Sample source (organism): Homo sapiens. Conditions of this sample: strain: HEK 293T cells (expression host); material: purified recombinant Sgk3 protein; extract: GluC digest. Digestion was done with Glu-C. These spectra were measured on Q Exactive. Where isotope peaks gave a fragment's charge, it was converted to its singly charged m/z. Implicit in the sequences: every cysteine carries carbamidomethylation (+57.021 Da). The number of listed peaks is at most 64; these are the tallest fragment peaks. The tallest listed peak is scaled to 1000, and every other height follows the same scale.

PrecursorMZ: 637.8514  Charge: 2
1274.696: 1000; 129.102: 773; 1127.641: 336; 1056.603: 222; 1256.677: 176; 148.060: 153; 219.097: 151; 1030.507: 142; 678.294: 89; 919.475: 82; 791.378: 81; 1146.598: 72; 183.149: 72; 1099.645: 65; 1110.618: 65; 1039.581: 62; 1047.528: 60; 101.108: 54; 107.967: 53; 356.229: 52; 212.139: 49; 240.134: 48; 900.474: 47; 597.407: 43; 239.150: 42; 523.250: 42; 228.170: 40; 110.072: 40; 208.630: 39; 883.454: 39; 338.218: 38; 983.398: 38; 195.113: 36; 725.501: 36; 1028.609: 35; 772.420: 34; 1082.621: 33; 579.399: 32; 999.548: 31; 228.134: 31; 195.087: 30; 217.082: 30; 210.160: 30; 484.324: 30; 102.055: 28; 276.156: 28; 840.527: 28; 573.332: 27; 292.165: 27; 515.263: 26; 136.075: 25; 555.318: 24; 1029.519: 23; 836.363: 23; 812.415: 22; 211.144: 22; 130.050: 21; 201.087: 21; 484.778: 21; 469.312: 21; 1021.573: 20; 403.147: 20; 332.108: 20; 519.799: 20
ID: KVQKLKDSEAE (99%)
Formula: C54H95N15O20
Precursor mass error: +0.4 ppm
Explained intensity: 65%
Protein's organism: Homo sapiens
Neutral mass: 1273.688 Da
Order not shown by the fragments: S8-E9
Fragment ions:
1274.696: 1000 [precursor]; 129.102: 773 [?]; 1127.641: 336 [b10]; 1056.603: 222 [b9]; 1256.677: 176 [?]; 148.060: 153 [y1]; 219.097: 151 [y2]; 1030.507: 142 [y9-NH3]; 678.294: 89 [y6]; 919.475: 82 [y8]; 791.378: 81 [y7]; 1146.598: 72 [y10]; 183.149: 72 [?]; 1099.645: 65 [a10]; 1110.618: 65 [b10-NH3]; 1039.581: 62 [b9-NH3]; 1047.528: 60 [y9]; 101.108: 54 [a1]; 107.967: 53 [?]; 356.229: 52 [b3]; 212.139: 49 [?]; 240.134: 48 [?]; 900.474: 47 [?]; 597.407: 43 [b5]; 239.150: 42 [?]; 523.250: 42 [?]; 228.170: 40 [b2]; 110.072: 40 [?]; 208.630: 39 [?]; 883.454: 39 [?]; 338.218: 38 [b3-H2O]; 983.398: 38 [?]; 195.113: 36 [?]; 725.501: 36 [b6]; 1028.609: 35 [a9]; 772.420: 34 [?]; 1082.621: 33 [?]; 579.399: 32 [b5-H2O]; 999.548: 31 [?]; 228.134: 31 [internal-VQ]; 195.087: 30 [?]; 217.082: 30 [internal-SE]; 210.160: 30 [b2-H2O]; 484.324: 30 [b4]; 102.055: 28 [immonium E]; 276.156: 28 [?]; 840.527: 28 [b7]; 573.332: 27 [?]; 292.165: 27 [?]; 515.263: 26 [y9-H2O++]; 136.075: 25 [?]; 555.318: 24 [b10-H2O++]; 1029.519: 23 [y9-H2O]; 836.363: 23 [?]; 812.415: 22 [?]; 211.144: 22 [b2-NH3]; 130.050: 21 [y1-H2O]; 201.087: 21 [y2-H2O]; 484.778: 21 [?]; 469.312: 21 [internal-VQKL]; 1021.573: 20 [?]; 403.147: 20 [internal-DSEA]; 332.108: 20 [internal-DSE]; 519.799: 20 [b9-H2O++]